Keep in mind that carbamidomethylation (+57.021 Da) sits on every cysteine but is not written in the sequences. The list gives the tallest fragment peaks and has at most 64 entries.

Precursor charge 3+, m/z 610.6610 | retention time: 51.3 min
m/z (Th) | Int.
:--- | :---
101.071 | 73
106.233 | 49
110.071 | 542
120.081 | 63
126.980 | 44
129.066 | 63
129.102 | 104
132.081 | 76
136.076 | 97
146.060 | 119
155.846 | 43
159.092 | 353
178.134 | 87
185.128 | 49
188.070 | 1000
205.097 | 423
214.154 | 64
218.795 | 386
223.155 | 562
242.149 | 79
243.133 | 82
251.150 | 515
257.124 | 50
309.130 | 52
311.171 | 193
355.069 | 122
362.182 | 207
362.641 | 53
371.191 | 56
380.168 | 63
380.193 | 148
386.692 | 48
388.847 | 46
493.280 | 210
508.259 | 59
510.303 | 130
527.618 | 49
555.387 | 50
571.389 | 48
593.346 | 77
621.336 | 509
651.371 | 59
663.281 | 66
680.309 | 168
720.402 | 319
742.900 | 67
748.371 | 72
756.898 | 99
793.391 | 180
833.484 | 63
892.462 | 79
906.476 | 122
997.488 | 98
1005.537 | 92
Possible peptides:
  HIEIQVLGDKHGNALW	very high, 99%
Modifications: none
Chemical formula: C83H128N24O23
Precursor error: +1.5 ppm
Bonds covered: 9 of 15
Source protein: Propionyl-CoA carboxylase alpha chain, mitochondrial (Pcca, Q91ZA3)
Protein positions: 265-280
Peak labels:
101.071 imm Q
110.071 imm H
159.092 imm W
185.128 internal-AL
205.097 y1
214.154 internal-IQ-CO
223.155 a2
242.149 internal-IQ
243.133 internal-IE
251.150 b2
309.130 internal-HGN
311.171 b5^2
362.182 b3-H2O
371.191 internal-EIQ
380.168 internal-HGNA
380.193 b3
493.280 b4
621.336 b5
680.309 y6-NH3
720.402 b6
756.898 b14^2
833.484 b7
997.488 y9
1005.537 b9

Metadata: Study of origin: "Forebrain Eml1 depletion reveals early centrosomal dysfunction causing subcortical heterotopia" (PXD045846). The sample was prepared from Mus musculus. Recorded for this sample: strain: Neuro2A; material: cells; genotype: BioID-EML1 T243A mutant; treatment: biotin; dose: 0.05 mM; extract: streptavidin pull-down of biotinylated proteins. Enzymatic digestion was performed using trypsin. Fragmentation by HCD; spectra measured on Q Exactive.